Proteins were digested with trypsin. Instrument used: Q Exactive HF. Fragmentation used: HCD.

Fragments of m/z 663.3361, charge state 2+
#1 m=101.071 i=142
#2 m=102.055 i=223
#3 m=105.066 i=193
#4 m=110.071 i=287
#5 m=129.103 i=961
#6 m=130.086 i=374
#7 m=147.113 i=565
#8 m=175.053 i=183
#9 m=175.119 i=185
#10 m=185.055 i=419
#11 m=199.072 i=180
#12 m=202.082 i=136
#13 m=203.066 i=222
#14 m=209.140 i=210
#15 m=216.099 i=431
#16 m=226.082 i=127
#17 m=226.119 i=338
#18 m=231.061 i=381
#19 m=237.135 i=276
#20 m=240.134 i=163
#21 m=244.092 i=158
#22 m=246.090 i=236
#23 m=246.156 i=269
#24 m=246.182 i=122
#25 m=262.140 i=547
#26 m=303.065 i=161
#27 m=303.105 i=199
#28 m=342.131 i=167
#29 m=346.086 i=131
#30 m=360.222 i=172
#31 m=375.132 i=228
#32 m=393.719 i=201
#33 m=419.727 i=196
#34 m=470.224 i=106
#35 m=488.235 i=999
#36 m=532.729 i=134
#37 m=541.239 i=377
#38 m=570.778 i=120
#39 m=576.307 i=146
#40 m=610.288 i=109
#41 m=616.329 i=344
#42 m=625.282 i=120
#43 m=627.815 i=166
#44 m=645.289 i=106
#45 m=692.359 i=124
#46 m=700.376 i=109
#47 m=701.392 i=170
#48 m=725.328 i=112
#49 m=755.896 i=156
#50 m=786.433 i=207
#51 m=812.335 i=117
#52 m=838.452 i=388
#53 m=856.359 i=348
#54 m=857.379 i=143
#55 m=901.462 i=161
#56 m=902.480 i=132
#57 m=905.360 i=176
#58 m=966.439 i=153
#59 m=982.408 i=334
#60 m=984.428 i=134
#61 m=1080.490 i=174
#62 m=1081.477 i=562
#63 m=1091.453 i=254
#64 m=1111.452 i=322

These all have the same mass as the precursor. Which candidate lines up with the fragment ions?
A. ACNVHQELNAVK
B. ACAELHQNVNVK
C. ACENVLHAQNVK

Option B, ACAELHQNVNVK. Matched ions (b and y): 6 for A, 14 for B and 8 for C.

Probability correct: 99%
Peaks accounted for:
147.113: y1 +K
246.182: y2 +V
360.222: y3 +N
701.392: y6 +QNV
838.452: y7 +H
419.727: y7++
576.307: y10++ +AEL
627.815: y11++ +C
175.053: b2 +AC
246.090: b3 +A
375.132: b4 +E
625.282: b6 +LH
966.439: b9 +QNV
1080.490: b10 +N
129.103: y1-H2O
130.086: y1-NH3
101.071: immonium Q
102.055: immonium E
110.071: immonium H